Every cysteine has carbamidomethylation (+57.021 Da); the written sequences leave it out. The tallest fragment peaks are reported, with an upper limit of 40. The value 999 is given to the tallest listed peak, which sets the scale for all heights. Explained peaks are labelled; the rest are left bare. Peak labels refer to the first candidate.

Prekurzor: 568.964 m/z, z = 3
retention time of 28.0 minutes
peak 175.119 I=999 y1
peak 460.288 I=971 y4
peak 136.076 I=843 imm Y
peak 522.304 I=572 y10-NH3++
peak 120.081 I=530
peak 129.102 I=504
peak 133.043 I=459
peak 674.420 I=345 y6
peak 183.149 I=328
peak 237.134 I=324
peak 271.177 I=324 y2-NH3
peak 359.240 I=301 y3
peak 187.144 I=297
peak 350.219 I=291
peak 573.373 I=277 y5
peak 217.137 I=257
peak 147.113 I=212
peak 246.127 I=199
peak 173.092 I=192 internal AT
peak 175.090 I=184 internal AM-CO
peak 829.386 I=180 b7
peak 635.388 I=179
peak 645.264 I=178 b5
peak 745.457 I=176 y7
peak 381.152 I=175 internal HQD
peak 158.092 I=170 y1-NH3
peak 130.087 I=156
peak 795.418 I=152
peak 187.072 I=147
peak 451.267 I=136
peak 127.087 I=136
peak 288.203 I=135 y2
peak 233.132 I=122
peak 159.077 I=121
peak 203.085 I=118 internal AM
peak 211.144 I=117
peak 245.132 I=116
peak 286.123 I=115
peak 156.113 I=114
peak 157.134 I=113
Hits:
#1 YTHQDIAMATITALR	99%
Modifications: none; Formula: C74H121N21O23S; Calculated monoisotopic mass: 1703.8665 Da; Share of listed intensity explained: 54%; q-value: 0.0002; Order taken from the database: Y1-D5, I6-A7

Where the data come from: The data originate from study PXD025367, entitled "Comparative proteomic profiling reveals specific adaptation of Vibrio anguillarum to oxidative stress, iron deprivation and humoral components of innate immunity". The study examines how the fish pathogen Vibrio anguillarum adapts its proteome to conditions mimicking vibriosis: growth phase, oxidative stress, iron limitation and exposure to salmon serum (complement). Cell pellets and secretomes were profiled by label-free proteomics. The peptides come from proteins digested with trypsin. Measured on Q Exactive (HCD).